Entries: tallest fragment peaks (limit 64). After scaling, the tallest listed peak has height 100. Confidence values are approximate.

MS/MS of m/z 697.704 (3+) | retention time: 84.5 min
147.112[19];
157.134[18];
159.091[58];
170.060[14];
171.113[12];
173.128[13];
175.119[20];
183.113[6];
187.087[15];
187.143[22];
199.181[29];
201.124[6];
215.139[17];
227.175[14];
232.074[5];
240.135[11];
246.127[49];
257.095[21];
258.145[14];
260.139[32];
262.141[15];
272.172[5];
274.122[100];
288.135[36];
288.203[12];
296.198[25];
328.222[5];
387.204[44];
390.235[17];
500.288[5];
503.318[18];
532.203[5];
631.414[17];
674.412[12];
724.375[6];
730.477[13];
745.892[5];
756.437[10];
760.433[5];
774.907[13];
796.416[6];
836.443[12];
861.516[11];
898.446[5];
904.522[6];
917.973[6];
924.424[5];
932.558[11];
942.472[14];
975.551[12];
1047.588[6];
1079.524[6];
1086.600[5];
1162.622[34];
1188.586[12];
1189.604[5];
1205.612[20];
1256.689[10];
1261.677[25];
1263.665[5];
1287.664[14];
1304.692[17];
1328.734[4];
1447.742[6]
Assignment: none found

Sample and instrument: In terms of species, the sample is from Dreissena polymorpha. Protease for the digest: trypsin. Instrument of acquisition: Q Exactive.